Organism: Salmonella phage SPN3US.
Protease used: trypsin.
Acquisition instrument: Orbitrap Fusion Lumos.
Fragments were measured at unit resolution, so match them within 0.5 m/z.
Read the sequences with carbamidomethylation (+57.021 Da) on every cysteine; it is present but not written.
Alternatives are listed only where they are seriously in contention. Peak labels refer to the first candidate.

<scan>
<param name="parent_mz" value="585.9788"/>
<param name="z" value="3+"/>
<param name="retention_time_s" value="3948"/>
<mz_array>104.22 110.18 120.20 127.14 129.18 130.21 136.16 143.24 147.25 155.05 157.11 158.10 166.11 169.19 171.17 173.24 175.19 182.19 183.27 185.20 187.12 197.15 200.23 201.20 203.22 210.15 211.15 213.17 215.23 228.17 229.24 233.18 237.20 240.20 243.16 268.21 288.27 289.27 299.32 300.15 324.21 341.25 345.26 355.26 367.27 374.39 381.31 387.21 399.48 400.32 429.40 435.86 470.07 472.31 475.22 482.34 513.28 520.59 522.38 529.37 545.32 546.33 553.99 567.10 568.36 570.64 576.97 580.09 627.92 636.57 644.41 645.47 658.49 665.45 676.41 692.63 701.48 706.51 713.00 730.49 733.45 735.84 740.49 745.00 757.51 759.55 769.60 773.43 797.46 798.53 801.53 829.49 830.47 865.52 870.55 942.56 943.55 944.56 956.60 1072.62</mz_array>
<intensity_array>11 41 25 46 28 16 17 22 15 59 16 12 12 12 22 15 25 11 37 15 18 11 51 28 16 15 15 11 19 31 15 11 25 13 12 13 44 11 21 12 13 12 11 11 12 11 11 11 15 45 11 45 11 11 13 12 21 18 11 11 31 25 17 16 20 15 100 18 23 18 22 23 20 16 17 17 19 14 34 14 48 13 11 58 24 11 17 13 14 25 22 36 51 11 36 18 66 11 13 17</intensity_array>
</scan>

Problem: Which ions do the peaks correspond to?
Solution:
* 175.19 = y1 +R
* 400.32 = y4 +PAG
* 513.28 = y5 +I
* 676.41 = y6 +Y
* 733.45 = y7 +G
* 870.55 = y8 +H
* 435.86 = y8^2
* 627.92 = y12^2
* 701.48 = y13^2 +M[Oxidation]
* 745.00 = y14^2 +S
* 801.53 = y15^2 +L
* 155.05 = b2 +GP
* 268.21 = b3 +L
* 355.26 = b4 +S
* 773.43 = b8
* 387.21 = b8^2
* 215.23 = y2-17
* 127.14 = a2
* 240.20 = a3
* 110.18 = Imm-H
* 136.16 = Imm-Y

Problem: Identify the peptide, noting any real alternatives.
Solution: GPLSM[Oxidation]TLGIHGYIPAGR, near certain, 99%

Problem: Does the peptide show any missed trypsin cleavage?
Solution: None.

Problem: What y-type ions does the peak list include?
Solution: y1, y4, y5, y6, y7, y8, y12, y13, y14 and y15.

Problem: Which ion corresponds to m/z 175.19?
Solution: The peak at m/z 175.19 comes from y1, that is, the last residue (R), charge 1+.